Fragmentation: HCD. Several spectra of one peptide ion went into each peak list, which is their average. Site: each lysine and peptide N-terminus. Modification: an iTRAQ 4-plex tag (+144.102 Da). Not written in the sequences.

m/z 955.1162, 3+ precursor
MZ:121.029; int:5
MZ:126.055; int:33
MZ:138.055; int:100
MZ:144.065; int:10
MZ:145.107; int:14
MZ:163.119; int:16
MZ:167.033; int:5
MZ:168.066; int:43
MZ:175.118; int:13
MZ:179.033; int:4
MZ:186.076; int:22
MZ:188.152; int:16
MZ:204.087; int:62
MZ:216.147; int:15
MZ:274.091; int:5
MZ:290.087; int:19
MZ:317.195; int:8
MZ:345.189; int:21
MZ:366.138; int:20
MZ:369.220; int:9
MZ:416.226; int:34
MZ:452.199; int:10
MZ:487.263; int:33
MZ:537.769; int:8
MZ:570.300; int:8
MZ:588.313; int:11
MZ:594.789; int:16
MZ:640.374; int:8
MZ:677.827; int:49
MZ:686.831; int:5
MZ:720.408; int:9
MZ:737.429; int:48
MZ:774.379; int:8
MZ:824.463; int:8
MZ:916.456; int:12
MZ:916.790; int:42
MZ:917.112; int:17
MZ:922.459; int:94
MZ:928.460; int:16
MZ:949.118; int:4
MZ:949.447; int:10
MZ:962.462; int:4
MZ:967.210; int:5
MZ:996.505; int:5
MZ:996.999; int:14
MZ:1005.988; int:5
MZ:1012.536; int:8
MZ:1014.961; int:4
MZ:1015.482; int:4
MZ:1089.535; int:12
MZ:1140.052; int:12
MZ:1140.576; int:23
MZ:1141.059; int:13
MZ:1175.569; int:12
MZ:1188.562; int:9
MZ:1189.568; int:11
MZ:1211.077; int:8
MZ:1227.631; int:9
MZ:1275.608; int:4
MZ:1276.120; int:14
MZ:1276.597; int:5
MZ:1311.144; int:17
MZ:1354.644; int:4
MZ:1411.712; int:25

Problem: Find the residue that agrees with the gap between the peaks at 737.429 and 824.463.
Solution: Peak-to-peak difference 87.034; matches serine (S), residue mass 87.032.

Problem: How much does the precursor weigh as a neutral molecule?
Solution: The neutral mass is 2862.327 Da, from (m/z − 1.00728) × 3.

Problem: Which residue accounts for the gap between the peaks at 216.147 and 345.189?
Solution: Peak-to-peak difference 129.042; matches glutamate (E), residue mass 129.043.

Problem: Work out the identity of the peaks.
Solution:
175.118	y1
640.374	y6
737.429	y7
369.220	y7²⁺
824.463	y8
1012.536	y10
1227.631	y13
1411.712	y15
216.147	b1
345.189	b2
416.226	b3
487.263	b4
588.313	b5
774.379	b7
537.769	b10²⁺
1188.562	b11
594.789	b11²⁺
720.408	y7-NH3
996.505	y21-H3PO4²⁺
1089.535	y23-H3PO4²⁺
1140.052	y24-H3PO4²⁺
1175.569	y25-H3PO4²⁺
1211.077	y26-H3PO4²⁺
1275.608	y27-H3PO4²⁺
570.300	b5-H2O
1354.644	b13-H3PO4
677.827	b13-H3PO4²⁺
1014.961	b21-H3PO4²⁺
188.152	a1
317.195	a2
922.459	precursor-H3PO4³⁺
949.118	precursor-H2O³⁺
949.447	precursor-NH3³⁺
145.107	whole tag
1189.568	b11+i

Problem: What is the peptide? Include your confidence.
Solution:
- AEAATGEGSRNPS[Phospho]PSSGASTSPPGPTLR, probability 0.98

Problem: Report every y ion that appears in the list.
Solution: y1, y6, y7, y8, y10, y13 and y15.

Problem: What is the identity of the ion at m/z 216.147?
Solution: The annotation at m/z 216.147 is b1, which stands for the first residue (A), charge 1+.

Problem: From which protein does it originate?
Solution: Uncharacterized protein C15orf39 homolog (Q3TEI4), residues 952 to 979.

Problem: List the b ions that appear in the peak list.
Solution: b1, b2, b3, b4, b5, b7, b10 and b11.